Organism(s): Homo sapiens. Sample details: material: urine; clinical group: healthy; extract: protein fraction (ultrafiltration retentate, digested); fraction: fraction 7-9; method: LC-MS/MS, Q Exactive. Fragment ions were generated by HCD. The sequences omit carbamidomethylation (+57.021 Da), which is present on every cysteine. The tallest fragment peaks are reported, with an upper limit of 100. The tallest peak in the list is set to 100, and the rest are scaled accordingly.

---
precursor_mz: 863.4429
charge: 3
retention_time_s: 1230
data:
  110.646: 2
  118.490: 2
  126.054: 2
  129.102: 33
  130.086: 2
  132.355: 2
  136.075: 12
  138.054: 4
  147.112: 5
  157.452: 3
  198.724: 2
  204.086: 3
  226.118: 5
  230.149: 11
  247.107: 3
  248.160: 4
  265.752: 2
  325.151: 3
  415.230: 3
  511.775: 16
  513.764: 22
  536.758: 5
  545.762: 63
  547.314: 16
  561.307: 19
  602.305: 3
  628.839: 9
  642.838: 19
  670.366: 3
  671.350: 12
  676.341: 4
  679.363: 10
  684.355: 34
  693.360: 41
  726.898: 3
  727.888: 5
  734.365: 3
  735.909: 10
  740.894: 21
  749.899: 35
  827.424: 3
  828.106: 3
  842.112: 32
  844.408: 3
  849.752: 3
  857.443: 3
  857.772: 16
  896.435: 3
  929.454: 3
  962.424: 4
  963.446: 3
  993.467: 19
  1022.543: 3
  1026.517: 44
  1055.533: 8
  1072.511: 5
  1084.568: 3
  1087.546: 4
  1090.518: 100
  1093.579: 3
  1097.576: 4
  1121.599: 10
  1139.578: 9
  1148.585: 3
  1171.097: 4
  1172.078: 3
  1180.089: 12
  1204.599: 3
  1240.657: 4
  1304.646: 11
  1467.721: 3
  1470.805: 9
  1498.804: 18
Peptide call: TKGQPREPQVYTLPPSREEM(ox)TK 99%
PTMs: oxidation on M20
Explained intensity: 81%
Cleavages seen: 12 of 21
Observed mass: 2587.307 Da
Order not fixed by the main ion series: T1-K2, G3-Q4, P5-E7, P8-Q9, P15-E19
What each peak is: {"147.112": "y1", "248.160": "y2", "993.467": "y8", "1090.518": "y9", "545.762": "y9^2", "602.305": "y10^2", "1304.646": "y11", "1467.721": "y12", "734.365": "y12^2", "896.435": "y15^2", "1087.546": "y18^2", "1180.089": "y20^2", "230.149": "b2", "415.230": "b4", "1022.543": "b9", "511.775": "b9^2", "1121.599": "b10", "561.307": "b10^2", "642.838": "b11^2", "693.360": "b12^2", "1498.804": "b13", "749.899": "b13^2", "1097.576": "b19^2", "1171.097": "b20^2", "129.102": "y1-H2O", "130.086": "y1-NH3", "1026.517": "y9-CH4SO", "1072.511": "y9-H2O", "513.764": "y9-CH4SO^2", "536.758": "y9-H2O^2", "1240.657": "y11-CH4SO", "684.355": "b12-H2O^2", "740.894": "b13-H2O^2", "1470.805": "a13", "842.112": "p-CH4SO^3", "857.443": "p-H2O^3", "857.772": "p-NH3^3", "226.118": "internal QP", "136.075": "imm(Y)"}